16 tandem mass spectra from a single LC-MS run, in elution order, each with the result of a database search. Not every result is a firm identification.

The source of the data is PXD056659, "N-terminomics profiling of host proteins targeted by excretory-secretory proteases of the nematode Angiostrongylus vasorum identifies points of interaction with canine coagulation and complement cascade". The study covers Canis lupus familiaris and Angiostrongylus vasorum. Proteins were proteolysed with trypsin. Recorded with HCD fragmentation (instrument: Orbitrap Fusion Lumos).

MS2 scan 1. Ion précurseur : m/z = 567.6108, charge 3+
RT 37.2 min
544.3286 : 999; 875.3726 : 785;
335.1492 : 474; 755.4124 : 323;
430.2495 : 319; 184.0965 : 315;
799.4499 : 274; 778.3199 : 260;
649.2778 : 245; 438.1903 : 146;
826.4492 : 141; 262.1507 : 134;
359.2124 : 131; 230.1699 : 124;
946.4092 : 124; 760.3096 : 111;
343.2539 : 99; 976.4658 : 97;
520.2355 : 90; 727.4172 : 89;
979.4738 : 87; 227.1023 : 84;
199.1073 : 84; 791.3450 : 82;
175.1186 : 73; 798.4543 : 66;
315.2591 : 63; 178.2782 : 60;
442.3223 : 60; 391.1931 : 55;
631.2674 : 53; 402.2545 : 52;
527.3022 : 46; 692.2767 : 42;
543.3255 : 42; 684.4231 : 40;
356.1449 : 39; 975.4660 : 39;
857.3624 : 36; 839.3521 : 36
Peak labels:
175.1186 → y1 +R
262.1507 → y2 +S
391.1931 → y3 +E
520.2355 → y4 +E
649.2778 → y5 +E
778.3199 → y6 +E
875.3726 → y7 +P
438.1903 → y7^2
946.4092 → y8 +A
359.2124 → b1 +[+229.1629]-E
430.2495 → b2 +A
527.3022 → b3 +P
755.4124 → b4 +K[+100.0160]
826.4492 → b5 +A
631.2674 → y5-H2O
760.3096 → y6-H2O
857.3624 → y7-H2O
402.2545 → a2
727.4172 → a4
798.4543 → a5
199.1073 → internal PE-CO
227.1023 → internal PE
356.1449 → internal PEE
230.1699 → cleaved tag
Best candidate: [+229.1629]-EAPK[+100.0160]APEEEESR
Posterior probability: 0.90

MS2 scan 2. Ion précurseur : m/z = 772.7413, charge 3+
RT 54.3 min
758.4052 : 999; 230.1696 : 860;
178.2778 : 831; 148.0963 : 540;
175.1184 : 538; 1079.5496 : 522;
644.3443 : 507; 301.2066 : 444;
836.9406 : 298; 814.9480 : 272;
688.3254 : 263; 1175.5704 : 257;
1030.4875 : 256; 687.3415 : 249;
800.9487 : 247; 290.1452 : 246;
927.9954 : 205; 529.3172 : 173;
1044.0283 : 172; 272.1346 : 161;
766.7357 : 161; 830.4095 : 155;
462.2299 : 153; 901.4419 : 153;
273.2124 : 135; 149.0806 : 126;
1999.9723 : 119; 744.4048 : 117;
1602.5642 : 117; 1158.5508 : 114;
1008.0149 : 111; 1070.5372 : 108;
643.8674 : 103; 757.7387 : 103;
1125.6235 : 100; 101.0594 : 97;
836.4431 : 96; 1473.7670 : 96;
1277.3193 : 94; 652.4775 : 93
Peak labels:
175.1184 → y1 +R
290.1452 → y2 +N[+0.9840]
462.2299 → y4 +AT
688.3254 → y6 +PE
643.8674 → y9^2 +QK[+229.1629]I
836.9406 → y13^2
301.2066 → b1 +[+229.1629]-A
529.3172 → b3 +VE
644.3443 → b4 +D
830.4095 → b6 +EG
901.4419 → b7 +A
1030.4875 → b8 +E
1158.5508 → b9 +Q
758.4052 → b10^2 +K[+229.1629]
814.9480 → b11^2 +I
927.9954 → b13^2 +PE
272.1346 → y2-H2O
273.2124 → a1
766.7357 → parent-H2O^3
230.1696 → cleaved tag
Best candidate: [+229.1629]-AVEDEGAEQK[+229.1629]IPEATN[+0.9840]R
Posterior probability: 0.98

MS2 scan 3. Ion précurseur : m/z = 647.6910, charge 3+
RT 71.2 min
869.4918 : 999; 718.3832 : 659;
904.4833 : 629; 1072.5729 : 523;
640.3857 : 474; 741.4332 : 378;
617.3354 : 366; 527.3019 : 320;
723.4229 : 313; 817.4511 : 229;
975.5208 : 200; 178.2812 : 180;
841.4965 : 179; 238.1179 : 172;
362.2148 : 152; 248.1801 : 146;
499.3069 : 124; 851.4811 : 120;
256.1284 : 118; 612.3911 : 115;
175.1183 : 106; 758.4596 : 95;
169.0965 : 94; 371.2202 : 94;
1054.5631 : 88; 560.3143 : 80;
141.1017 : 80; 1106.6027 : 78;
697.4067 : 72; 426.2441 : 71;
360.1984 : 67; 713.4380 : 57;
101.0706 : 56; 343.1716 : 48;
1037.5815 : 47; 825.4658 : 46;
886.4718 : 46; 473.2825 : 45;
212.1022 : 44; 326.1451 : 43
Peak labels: no assignments
Best candidate: no reliable match

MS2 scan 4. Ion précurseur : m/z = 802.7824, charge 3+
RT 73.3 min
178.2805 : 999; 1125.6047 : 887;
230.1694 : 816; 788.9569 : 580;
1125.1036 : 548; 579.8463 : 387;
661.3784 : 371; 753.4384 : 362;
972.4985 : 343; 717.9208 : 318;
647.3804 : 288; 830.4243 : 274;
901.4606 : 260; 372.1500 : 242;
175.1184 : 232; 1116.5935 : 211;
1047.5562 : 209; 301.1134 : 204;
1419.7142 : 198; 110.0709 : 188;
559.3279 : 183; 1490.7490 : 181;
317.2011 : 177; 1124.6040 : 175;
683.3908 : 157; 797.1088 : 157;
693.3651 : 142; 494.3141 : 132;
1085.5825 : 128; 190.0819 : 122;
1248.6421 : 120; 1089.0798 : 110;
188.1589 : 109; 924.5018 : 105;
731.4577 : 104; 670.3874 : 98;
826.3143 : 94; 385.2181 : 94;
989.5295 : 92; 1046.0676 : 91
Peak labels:
175.1184 → y1 +R
693.3651 → y5
830.4243 → y6 +H
901.4606 → y7 +A
972.4985 → y8 +A
1085.5825 → y9 +L
1248.6421 → y10 +Y
1419.7142 → y12 +GN
1490.7490 → y13 +A
924.5018 → y14^2 +K[+229.1629]
317.2011 → b1 +[+229.1629]-S
559.3279 → b3 +IE
494.3141 → b5^2 +K[+229.1629]A
579.8463 → b7^2 +GN
661.3784 → b8^2 +Y
717.9208 → b9^2 +L
753.4384 → b10^2 +A
788.9569 → b11^2 +A
385.2181 → y3-NH3
797.1088 → parent-NH3^3
110.0709 → immonium H
230.1694 → cleaved tag
Best candidate: [+229.1629]-SIEK[+229.1629]AGNYLAAHYQNLR
Posterior probability: 0.99

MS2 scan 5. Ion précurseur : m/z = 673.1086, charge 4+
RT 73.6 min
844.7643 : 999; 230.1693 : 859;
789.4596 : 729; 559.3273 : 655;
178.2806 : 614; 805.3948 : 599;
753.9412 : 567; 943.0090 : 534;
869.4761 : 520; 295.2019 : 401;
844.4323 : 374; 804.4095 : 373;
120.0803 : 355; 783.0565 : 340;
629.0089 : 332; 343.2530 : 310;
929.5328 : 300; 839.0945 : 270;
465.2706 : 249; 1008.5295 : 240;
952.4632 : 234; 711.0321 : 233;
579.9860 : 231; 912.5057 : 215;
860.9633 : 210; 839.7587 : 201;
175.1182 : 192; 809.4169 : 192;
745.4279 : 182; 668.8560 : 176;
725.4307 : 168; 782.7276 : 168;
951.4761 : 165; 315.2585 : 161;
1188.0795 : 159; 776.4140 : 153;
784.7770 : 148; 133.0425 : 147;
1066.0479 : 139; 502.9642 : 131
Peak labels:
175.1182 → y1 +R
295.2019 → y3^2 +GK[+229.1629]
929.5328 → y6 +PNE
465.2706 → y6^2
725.4307 → y8^2 +YK[+229.1629]
753.9412 → y9^2 +G
502.9642 → y9^3
789.4596 → y10^2 +A
869.4761 → y11^2 +C[+57.0215]
579.9860 → y11^3
943.0090 → y12^2 +F
629.0089 → y12^3
1008.5295 → y13^2 +M
782.7276 → y16^3 +TDN
343.2530 → b1 +[+229.1629]-I
559.3273 → b3 +TD
804.4095 → b5 +NM
951.4761 → b6 +F
912.5057 → y6-NH3
745.4279 → y9-NH3^2
860.9633 → y11-NH3^2
315.2585 → a1
776.4140 → a5
120.0803 → immonium F
133.0425 → immonium C(cam)
230.1693 → cleaved tag
783.0565 → y16^3+i
Best candidate: [+229.1629]-ITDNMFC[+57.0215]AGYK[+229.1629]PNEGK[+229.1629]R at M+1
Posterior probability: 0.50
Also possible: [+229.1629]-ITDN[+0.9840]MFC[+57.0215]AGYK[+229.1629]PNEGK[+229.1629]R (prob. 0.40)

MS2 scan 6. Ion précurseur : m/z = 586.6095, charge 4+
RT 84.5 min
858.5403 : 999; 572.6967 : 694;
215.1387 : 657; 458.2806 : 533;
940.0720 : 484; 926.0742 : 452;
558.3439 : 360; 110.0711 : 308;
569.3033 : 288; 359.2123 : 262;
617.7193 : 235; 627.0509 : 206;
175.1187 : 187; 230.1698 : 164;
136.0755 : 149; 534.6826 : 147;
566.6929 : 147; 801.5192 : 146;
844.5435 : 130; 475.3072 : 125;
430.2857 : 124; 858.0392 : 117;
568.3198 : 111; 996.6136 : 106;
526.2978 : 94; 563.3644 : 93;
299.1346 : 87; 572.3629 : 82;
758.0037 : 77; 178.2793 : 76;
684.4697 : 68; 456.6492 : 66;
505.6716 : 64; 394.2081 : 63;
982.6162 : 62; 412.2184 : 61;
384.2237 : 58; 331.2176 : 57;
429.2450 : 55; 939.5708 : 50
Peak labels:
215.1387 → y2 +PV
684.4697 → b6^2
456.6492 → b6^3
758.0037 → b7^2 +F
505.6716 → b7^3
801.5192 → b8^2 +S
534.6826 → b8^3
858.5403 → b9^2 +N
572.6967 → b9^3
940.0720 → b10^2 +Y
627.0509 → b10^3
996.6136 → b11^2 +I
110.0711 → immonium H
136.0755 → immonium Y
230.1698 → cleaved tag
Best candidate: [+229.1629]-LK[+229.1629]K[+229.1629]PVNFSNYIHPV
Posterior probability: 0.98

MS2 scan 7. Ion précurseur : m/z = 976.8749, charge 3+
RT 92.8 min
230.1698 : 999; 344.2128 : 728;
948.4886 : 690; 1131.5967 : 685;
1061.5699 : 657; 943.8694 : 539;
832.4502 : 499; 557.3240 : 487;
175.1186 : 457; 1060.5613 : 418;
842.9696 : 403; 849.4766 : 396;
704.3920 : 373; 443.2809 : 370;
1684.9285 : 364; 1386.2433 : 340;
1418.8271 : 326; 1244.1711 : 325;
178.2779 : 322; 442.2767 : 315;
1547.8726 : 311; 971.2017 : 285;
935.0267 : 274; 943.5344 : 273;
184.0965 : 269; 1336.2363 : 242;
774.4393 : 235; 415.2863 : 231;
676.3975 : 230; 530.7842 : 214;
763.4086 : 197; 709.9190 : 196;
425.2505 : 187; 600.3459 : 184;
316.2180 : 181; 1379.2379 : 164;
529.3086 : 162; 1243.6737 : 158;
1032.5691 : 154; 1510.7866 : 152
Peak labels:
175.1186 → y1 +R
442.2767 → y4 +PVA
529.3086 → y5 +S
600.3459 → y6 +A
763.4086 → y7 +Y
948.4886 → y9 +GQ
1061.5699 → y10 +L
1418.8271 → y11 +K[+229.1629]
709.9190 → y11^2
1547.8726 → y12 +E
774.4393 → y12^2
1684.9285 → y13 +H
842.9696 → y13^2
935.0267 → y15^2 +AI
1243.6737 → y19^2
344.2128 → b1 +[+229.1629]-N
443.2809 → b2 +V
557.3240 → b3 +N
704.3920 → b4 +F
832.4502 → b5 +Q
1060.5613 → b6 +K[+100.0160]
530.7842 → b6^2
1131.5967 → b7 +A
1510.7866 → b10 +IHE
1244.1711 → b17^2
425.2505 → y4-NH3
316.2180 → a1
415.2863 → a2
676.3975 → a4
1032.5691 → a6
971.2017 → parent-NH3^3
230.1698 → cleaved tag
Best candidate: [+229.1629]-NVNFQK[+100.0160]AIHEK[+229.1629]LGQYASPVAR
Posterior probability: 0.90

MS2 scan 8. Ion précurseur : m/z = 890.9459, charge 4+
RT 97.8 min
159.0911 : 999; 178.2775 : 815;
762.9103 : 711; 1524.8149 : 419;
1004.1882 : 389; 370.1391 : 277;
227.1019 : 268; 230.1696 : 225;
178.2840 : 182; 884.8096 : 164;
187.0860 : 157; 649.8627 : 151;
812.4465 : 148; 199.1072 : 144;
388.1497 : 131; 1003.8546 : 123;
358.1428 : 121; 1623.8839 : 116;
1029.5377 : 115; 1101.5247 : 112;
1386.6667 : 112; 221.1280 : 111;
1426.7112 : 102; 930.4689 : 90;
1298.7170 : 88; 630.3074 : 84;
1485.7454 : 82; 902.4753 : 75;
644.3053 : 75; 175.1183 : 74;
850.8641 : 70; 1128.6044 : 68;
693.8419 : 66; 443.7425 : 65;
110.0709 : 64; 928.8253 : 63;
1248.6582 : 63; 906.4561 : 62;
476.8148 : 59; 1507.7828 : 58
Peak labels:
175.1183 → y1 +R
476.8148 → y6^2
1298.7170 → y9 +GC[+57.0215]E
649.8627 → y9^2
1524.8149 → y11 +PE
762.9103 → y11^2
1623.8839 → y12 +V
812.4465 → y12^2
906.4561 → b5
1507.7828 → y11-NH3
199.1072 → internal PE-CO
227.1019 → internal PE
358.1428 → internal PEM
110.0709 → immonium H
159.0911 → immonium W
230.1696 → cleaved tag
Best candidate: [+229.1629]-TWYPEMPK[+100.0160]C[+57.0215]EWVVPEGC[+57.0215]EHILK[+229.1629]GR at M+1
Posterior probability: 0.40
Also possible: anything else (prob. 0.60)

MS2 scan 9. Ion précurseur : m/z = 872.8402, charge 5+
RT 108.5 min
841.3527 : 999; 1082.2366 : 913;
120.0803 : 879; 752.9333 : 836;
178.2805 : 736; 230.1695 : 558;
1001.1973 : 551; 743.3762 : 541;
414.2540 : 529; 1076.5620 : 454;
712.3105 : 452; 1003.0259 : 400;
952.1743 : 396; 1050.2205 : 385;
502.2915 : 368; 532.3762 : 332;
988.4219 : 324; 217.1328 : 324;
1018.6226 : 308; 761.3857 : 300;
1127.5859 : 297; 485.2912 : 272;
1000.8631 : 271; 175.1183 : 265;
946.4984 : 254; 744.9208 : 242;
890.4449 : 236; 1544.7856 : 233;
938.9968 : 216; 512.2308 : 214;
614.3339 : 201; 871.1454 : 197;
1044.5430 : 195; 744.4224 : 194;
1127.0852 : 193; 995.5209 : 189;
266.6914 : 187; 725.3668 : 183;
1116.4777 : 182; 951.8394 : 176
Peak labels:
175.1183 → y1 +R
532.3762 → y2 +K[+229.1629]
266.6914 → y2^2
1018.6226 → y6
752.9333 → y10^2
502.2915 → y10^3
938.9968 → y14^2
1003.0259 → y16^2 +GA
1076.5620 → y17^2 +F
1127.0852 → y18^2 +T
951.8394 → y21^3 +NEK[+229.1629]
1000.8631 → y22^3 +F
1082.2366 → y24^3 +PF
512.2308 → b2 +[+229.1629]-T[+79.9663]T
712.3105 → b4 +AE
841.3527 → b5 +E
988.4219 → b6 +F
1116.4777 → b7 +Q
744.4224 → y10-NH3^2
414.2540 → b2-H3PO4
485.2912 → b3-H3PO4
614.3339 → b4-H3PO4
743.3762 → b5-H3PO4
890.4449 → b6-H3PO4
120.0803 → immonium F
230.1695 → cleaved tag
744.9208 → y10-NH3^2+i
952.1743 → y21^3+i
1001.1973 → y22^3+i
1127.5859 → y18^2+i
Best candidate: [+229.1629]-T[+79.9663]TAEEFQPFFNEK[+229.1629]TFGAGEADC[+57.0215]GLRPLFEK[+229.1629]R
Posterior probability: 0.75
Also possible: [+229.1629]-TT[+79.9663]AEEFQPFFNEK[+229.1629]TFGAGEADC[+57.0215]GLRPLFEK[+229.1629]R (prob. 0.25)

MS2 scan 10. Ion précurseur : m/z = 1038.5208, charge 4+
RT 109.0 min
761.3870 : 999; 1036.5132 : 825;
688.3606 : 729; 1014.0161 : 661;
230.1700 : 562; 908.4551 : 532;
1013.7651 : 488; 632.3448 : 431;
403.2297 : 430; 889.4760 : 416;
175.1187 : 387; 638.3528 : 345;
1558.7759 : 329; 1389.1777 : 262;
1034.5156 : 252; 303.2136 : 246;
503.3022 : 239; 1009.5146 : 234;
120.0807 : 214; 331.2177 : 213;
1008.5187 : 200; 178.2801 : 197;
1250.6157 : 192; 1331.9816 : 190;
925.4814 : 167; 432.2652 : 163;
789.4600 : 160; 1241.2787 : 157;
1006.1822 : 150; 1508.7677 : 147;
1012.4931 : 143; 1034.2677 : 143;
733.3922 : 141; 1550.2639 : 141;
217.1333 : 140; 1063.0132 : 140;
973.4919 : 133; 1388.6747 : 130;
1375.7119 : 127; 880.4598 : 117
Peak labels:
175.1187 → y1 +R
403.2297 → y2 +K[+100.0160]
889.4760 → y6
1375.7119 → y10
688.3606 → y10^2
331.2177 → b1 +[+229.1629]-T
432.2652 → b2 +T
503.3022 → b3 +A
632.3448 → b4 +E
761.3870 → b5 +E
908.4551 → b6 +F
1036.5132 → b7 +Q
1388.6747 → b21^2
733.3922 → a5
880.4598 → a6
1008.5187 → a7
1034.2677 → parent-NH3^4
120.0807 → immonium F
230.1700 → cleaved tag
1009.5146 → a7+i
1034.5156 → parent-NH3^4+i
1389.1777 → b21^2+i
Best candidate: [+229.1629]-TTAEEFQPFFNEK[+229.1629]TFGAGEADC[+57.0215]GLRPLFEK[+100.0160]R
Posterior probability: 0.35
Also possible: anything else (prob. 0.65)

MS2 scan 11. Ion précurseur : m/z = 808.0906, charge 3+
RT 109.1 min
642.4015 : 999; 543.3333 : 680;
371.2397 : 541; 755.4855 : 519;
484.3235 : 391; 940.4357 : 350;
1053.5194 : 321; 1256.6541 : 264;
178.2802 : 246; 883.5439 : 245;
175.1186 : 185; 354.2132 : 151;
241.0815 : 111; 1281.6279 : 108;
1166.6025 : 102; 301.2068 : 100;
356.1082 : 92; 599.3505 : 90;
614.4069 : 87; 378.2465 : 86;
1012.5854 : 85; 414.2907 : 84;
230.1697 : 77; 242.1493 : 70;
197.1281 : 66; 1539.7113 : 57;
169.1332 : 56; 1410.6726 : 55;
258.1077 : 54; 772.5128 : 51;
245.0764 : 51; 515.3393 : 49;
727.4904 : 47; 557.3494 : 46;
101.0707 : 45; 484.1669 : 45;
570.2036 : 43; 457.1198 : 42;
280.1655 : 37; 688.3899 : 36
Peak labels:
175.1186 → y1 +R
371.2397 → y3 +PV
484.3235 → y4 +I
599.3505 → y5 +D
940.4357 → y8 +D[-18.0106]ED
1053.5194 → y9 +I
1166.6025 → y10 +L
1281.6279 → y11 +D
1410.6726 → y12 +E
1539.7113 → y13 +E
301.2068 → b1 +[+229.1629]-A
414.2907 → b2 +L
543.3333 → b3 +E
642.4015 → b4 +V
755.4855 → b5 +L
883.5439 → b6 +Q
1012.5854 → b7 +E
1256.6541 → b9 +ED
354.2132 → y3-NH3
515.3393 → a3
614.4069 → a4
727.4904 → a5
169.1332 → internal PV-CO
197.1281 → internal PV
242.1493 → internal LQ
245.0764 → internal ED
258.1077 → internal QE
457.1198 → internal D[-18.0106]EDD
101.0707 → immonium Q
230.1697 → cleaved tag
Best candidate: [+229.1629]-ALEVLQEEDLID[-18.0106]EDDIPVR
Posterior probability: 0.35
Also possible: [+229.1629]-ALEVLQEEDLIDED[-18.0106]DIPVR (prob. 0.35); [+229.1629]-ALEVLQEEDLIDE[-18.0106]DDIPVR (prob. 0.20)

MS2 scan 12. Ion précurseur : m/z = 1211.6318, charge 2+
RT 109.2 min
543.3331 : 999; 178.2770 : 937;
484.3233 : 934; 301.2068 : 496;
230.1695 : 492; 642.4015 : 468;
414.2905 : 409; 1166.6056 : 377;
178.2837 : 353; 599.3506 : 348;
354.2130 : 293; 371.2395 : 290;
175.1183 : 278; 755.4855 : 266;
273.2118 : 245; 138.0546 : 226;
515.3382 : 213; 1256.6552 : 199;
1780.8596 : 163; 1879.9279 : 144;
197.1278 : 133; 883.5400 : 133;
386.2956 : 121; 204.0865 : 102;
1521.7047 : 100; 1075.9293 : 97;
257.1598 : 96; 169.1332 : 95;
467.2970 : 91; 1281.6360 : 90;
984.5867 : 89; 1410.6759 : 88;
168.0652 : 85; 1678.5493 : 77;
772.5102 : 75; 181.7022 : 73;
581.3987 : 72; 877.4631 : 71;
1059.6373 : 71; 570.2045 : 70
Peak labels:
175.1183 → y1 +R
371.2395 → y3 +PV
484.3233 → y4 +I
599.3506 → y5 +D
1166.6056 → y10
1281.6360 → y11 +D
1410.6759 → y12 +E
1780.8596 → y15 +LQE
1879.9279 → y16 +V
301.2068 → b1 +[+229.1629]-A
414.2905 → b2 +L
543.3331 → b3 +E
642.4015 → b4 +V
755.4855 → b5 +L
883.5400 → b6 +Q
1256.6552 → b9 +EED
257.1598 → y2-NH3
354.2130 → y3-NH3
467.2970 → y4-NH3
1521.7047 → y13-H2O
273.2118 → a1
386.2956 → a2
515.3382 → a3
169.1332 → internal PV-CO
197.1278 → internal PV
230.1695 → cleaved tag
Best candidate: [+229.1629]-ALEVLQEEDLID[-18.0106]EDDIPVR
Posterior probability: 0.35
Also possible: [+229.1629]-ALEVLQEEDLIDED[-18.0106]DIPVR (prob. 0.35); [+229.1629]-ALEVLQEEDLIDE[-18.0106]DDIPVR (prob. 0.20)

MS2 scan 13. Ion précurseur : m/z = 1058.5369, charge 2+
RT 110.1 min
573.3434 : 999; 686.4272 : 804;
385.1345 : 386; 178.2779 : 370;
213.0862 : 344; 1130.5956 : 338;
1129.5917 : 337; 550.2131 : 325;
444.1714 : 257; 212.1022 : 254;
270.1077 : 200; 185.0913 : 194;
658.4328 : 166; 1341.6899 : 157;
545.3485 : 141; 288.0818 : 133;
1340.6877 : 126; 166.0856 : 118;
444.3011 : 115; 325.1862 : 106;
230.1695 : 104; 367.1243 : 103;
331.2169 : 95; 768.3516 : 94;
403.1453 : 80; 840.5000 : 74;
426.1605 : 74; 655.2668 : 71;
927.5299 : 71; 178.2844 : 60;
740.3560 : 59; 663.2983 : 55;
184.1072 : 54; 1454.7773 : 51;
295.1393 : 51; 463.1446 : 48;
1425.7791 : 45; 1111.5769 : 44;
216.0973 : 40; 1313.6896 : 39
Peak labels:
166.0856 → y1 +F
550.2131 → y5
663.2983 → y6 +I
331.2169 → b1 +[+229.1629]-T
444.3011 → b2 +L
573.3434 → b3 +E
686.4272 → b4 +I
840.5000 → b6 +PG
927.5299 → b7 +S
1129.5917 → b9 +SD
1340.6877 → b11 +PN
1111.5769 → b9-H2O
545.3485 → a3
658.4328 → a4
184.1072 → internal PN-CO
185.0913 → internal DP-CO
212.1022 → internal PN
213.0862 → internal DP
270.1077 → internal PDG
288.0818 → internal DGD
325.1862 → internal PNI
385.1345 → internal PDGD
444.1714 → internal PGSSD
230.1695 → cleaved tag
1130.5956 → b9+i
1341.6899 → b11+i
Best candidate: [+229.1629]-TLEIPGSSDPNIIPDGDF
Posterior probability: 0.99

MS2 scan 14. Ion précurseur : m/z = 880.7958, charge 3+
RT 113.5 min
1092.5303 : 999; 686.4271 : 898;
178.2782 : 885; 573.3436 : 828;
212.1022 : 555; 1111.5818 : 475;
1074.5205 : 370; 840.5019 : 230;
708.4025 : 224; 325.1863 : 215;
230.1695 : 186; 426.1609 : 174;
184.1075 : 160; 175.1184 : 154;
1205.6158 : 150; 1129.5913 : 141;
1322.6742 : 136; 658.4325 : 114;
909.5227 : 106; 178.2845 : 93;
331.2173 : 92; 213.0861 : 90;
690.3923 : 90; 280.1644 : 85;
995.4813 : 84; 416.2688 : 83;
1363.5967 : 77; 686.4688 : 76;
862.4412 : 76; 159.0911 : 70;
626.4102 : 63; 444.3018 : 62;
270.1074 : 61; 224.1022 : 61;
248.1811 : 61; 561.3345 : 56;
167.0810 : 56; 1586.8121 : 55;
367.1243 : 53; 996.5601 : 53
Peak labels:
175.1184 → y1 +R
561.3345 → y5
708.4025 → y6 +F
995.4813 → y9 +DGD
1092.5303 → y10 +P
1205.6158 → y11 +I
331.2173 → b1 +[+229.1629]-T
444.3018 → b2 +L
573.3436 → b3 +E
686.4271 → b4 +I
840.5019 → b6 +PG
909.5227 → b7 +S[-18.0106]
996.5601 → b8 +S
1111.5818 → b9 +D
1322.6742 → b11 +PN
690.3923 → y6-H2O
862.4412 → y8-H2O
1074.5205 → y10-H2O
658.4325 → a4
184.1075 → internal PN-CO
212.1022 → internal PN
213.0861 → internal DP
224.1022 → internal PGS[-18.0106]
270.1074 → internal PDG
325.1863 → internal PNI
426.1609 → internal PGS[-18.0106]SD
230.1695 → cleaved tag
Best candidate: [+229.1629]-TLEIPGS[-18.0106]SDPNIIPDGDFSSLVR
Posterior probability: 0.50
Also possible: [+229.1629]-TLEIPGSS[-18.0106]DPNIIPDGDFSSLVR (prob. 0.25); [+229.1629]-TLEIPGSSD[-18.0106]PNIIPDGDFSSLVR (prob. 0.10); anything else (prob. 0.15)

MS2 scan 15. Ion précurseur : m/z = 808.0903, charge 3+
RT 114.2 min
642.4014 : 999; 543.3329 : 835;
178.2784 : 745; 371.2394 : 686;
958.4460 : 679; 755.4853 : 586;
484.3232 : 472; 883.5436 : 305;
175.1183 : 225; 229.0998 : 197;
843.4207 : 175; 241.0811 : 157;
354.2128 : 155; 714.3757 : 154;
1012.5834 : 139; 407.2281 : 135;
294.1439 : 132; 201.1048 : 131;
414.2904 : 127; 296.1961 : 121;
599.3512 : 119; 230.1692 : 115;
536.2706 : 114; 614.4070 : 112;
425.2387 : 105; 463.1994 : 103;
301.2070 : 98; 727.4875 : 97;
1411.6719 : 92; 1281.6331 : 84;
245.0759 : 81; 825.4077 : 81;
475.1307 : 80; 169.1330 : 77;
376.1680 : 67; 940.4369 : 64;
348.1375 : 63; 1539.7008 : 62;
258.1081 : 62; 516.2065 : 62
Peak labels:
175.1183 → y1 +R
371.2394 → y3 +PV
484.3232 → y4 +I
599.3512 → y5 +D
714.3757 → y6 +D
843.4207 → y7 +E
958.4460 → y8 +D
536.2706 → y9^2 +I
1281.6331 → y11 +D[-18.0106]L
301.2070 → b1 +[+229.1629]-A
414.2904 → b2 +L
543.3329 → b3 +E
642.4014 → b4 +V
755.4853 → b5 +L
883.5436 → b6 +Q
1012.5834 → b7 +E
354.2128 → y3-NH3
825.4077 → y7-H2O
940.4369 → y8-H2O
614.4070 → a4
727.4875 → a5
245.0759 → internal DE
258.1081 → internal QE
425.2387 → internal DIPV
475.1307 → internal DEDD
230.1692 → cleaved tag
Best candidate: [+229.1629]-ALEVLQEED[-18.0106]LIDEDDIPVR
Posterior probability: 0.75
Also possible: [+229.1629]-ALEVLQEE[-18.0106]DLIDEDDIPVR (prob. 0.05); anything else (prob. 0.20)

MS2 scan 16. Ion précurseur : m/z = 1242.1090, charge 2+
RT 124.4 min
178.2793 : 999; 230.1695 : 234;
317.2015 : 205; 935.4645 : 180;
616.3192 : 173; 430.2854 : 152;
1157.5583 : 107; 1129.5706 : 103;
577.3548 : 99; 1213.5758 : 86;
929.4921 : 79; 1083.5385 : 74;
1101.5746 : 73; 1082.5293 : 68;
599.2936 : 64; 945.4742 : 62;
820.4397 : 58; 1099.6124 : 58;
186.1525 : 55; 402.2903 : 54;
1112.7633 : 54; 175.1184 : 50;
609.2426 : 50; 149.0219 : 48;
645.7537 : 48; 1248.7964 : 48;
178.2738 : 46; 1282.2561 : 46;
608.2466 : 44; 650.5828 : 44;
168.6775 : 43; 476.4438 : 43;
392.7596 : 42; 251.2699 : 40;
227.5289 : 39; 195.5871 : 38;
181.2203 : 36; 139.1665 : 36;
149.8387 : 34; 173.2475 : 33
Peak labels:
175.1184 → y1 +R
616.3192 → y5
945.4742 → y8 +ISE
1157.5583 → y10 +PD
317.2015 → b1 +[+229.1629]-S
430.2854 → b2 +I
577.3548 → b3 +F
820.4397 → b5 +QD
935.4645 → b6 +D
1082.5293 → b7 +F
1213.5758 → b8 +M
599.2936 → y5-NH3
402.2903 → a2
230.1695 → cleaved tag
1083.5385 → b7+i
Best candidate: [+229.1629]-SIFQDDFMIPDISEPGTWR
Posterior probability: 0.99